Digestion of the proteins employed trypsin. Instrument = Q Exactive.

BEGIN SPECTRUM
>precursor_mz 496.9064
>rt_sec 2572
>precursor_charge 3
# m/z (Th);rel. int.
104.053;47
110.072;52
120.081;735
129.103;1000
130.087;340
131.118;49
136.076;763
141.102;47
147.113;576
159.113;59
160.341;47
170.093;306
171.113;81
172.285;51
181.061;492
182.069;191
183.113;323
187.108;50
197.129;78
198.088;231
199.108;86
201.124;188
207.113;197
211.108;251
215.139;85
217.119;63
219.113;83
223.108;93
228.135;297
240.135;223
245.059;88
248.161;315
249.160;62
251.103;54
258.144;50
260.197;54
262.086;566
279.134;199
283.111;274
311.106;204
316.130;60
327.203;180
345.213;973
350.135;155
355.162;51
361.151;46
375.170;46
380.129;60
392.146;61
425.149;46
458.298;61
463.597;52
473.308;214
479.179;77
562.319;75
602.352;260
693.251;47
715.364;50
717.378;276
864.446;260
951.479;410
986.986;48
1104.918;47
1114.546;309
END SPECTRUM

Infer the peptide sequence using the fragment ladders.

The precursor ion at m/z 496.9064 carries charge 3+, so its neutral mass is 1487.697 Da.

y series | from C-terminus | start H2O + H+ (19.018):
y1 147.113: +128.095 = K
y2 248.161: +101.048 = T
y3 345.213: +97.052 = P
y4 473.308: +128.095 = K
y5 602.352: +129.044 = E
y6 717.378: +115.026 = D
y7 864.446: +147.068 = F
y8 951.479: +87.033 = S
y9 1114.546: +163.067 = Y
Difference between MH+ and the last y ion: 374.16 = a stretch of undetermined residues

From the N-terminus, the b series, with one proton (1.007) as its origin:
b2 228.135: +227.128 = possibly A + R, or L/I + N, or Q + V (order not shown)
b3 375.170: +147.035 = M(+15.99)

Combined: (227.128 Da)M[Oxidation]YSFDEKPTK. These steps give only the mass of each gap.

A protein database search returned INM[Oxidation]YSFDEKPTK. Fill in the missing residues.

IN weighs 227.127, for the gap of 227.128.
Its calculated mass is 1487.697 Da, and the precursor gives 1487.697.

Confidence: 0.99
Assignments:
mz,ion
129.103,y1-H2O+
345.213,y3+
136.076,imm(Y)
120.081,imm(F)
147.113,y1+
262.086,int(NM[Oxidation])
951.479,y8+
130.087,y1-NH3+
248.161,y2+
1114.546,y9+
228.135,b2+
717.378,y6+
283.111,int(M[Oxidation]Y-CO)
602.352,y5+
864.446,y7+
211.108,b2-NH3+
240.135,int(EK-H2O)
473.308,y4+
311.106,int(M[Oxidation]Y)
327.203,y3-H2O+
350.135,int(SFD)
223.108,int(YS-CO)
199.108,int(PT)
171.113,int(PT-CO)
479.179,int(SFDE)
392.146,int(FDE)
251.103,int(YS)
258.144,int(EK)
104.053,imm(M)
375.170,b3+
425.149,int(NM[Oxidation]Y)